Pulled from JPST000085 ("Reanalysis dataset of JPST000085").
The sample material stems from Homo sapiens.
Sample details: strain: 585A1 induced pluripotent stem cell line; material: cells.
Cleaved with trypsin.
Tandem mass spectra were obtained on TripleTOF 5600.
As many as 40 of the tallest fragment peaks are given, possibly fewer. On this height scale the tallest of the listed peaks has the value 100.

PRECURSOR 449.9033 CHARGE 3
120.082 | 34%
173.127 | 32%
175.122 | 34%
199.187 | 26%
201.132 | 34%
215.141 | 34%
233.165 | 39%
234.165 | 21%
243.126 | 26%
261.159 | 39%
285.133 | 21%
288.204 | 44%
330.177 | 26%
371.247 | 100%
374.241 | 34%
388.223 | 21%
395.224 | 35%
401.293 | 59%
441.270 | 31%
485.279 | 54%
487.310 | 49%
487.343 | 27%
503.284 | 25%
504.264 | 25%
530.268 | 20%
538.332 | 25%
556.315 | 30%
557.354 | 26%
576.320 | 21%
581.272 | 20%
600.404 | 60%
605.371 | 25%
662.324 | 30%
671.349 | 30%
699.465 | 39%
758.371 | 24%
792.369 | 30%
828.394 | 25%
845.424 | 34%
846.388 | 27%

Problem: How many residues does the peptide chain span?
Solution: Its length is 12 residues.

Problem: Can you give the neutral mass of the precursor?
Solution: Take the m/z, subtract 1.00728, multiply what remains by 3, and you get 1346.688 Da.

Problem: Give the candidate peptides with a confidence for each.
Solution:
1. LFLESSDANPVR | 99%

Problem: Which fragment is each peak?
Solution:
- 120.082: immonium F
- 175.122: y1
- 233.165: a2
- 261.159: b2
- 371.247: y3
- 374.241: b3
- 485.279: y4
- 503.284: b4
- 556.315: y5
- 671.349: y6
- 758.371: y7
- 792.369: b7
- 828.394: y8-NH3
- 845.424: y8

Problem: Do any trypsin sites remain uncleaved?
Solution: None were missed.

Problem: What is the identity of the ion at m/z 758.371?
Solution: The ion observed at m/z 758.371 is y7. It represents the last 7 residues (SDANPVR), charge 1+.

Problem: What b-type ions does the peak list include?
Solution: b2, b3, b4 and b7.